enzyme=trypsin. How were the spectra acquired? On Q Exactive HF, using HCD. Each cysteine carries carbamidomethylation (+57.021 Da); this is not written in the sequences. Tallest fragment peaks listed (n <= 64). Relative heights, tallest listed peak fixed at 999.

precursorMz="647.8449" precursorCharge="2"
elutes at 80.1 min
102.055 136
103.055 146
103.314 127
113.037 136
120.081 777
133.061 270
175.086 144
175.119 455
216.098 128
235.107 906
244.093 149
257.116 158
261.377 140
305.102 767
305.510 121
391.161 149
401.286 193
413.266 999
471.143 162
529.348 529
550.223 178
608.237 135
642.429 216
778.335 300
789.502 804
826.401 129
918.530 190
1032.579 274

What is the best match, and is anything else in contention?
DFNEFIQLLR (prob. 99%)

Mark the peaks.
{"102.055": "Imm-E", "120.081": "Imm-F", "175.119": "y1+", "216.098": "NE-CO internal", "235.107": "a2+", "244.093": "NE internal", "391.161": "FNE internal", "401.286": "y3+", "529.348": "y4+", "642.429": "y5+", "789.502": "y6+", "918.530": "y7+", "1032.579": "y8+"}